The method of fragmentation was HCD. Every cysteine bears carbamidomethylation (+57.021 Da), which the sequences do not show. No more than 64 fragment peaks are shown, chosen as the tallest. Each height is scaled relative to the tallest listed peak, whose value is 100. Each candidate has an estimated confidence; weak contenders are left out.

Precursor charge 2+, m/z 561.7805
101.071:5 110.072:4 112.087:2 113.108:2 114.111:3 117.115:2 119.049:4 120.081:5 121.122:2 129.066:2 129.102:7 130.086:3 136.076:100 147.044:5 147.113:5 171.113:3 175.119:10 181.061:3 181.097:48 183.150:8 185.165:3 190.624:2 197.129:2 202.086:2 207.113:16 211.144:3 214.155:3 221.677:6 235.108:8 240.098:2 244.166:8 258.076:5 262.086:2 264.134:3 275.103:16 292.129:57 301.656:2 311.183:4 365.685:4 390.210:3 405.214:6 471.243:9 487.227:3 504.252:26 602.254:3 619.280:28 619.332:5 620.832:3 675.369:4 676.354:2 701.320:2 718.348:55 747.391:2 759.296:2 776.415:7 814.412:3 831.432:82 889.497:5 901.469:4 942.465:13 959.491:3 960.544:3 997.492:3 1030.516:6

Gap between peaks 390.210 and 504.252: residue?
For a gap of 114.042, the match is asparagine (N), with residue mass 114.043.

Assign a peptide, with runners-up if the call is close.
1. YQIVDNSQR (prob. 99%)

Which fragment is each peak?
immonium Q (101.071), immonium R-17 (112.087), immonium Y (136.076), y(1) (175.119), a(2) (264.134), b(2)-17 (275.103), b(2) (292.129), y(3) (390.210), b(3) (405.214), y(8)-18^2 (471.243), y(4)-17 (487.227), y(4) (504.252), y(5)-17 (602.254), y(5) (619.280), y(6)-17 (701.320), y(6) (718.348), y(7)-17 (814.412), y(7) (831.432), y(8)-17 (942.465), y(8) (959.491)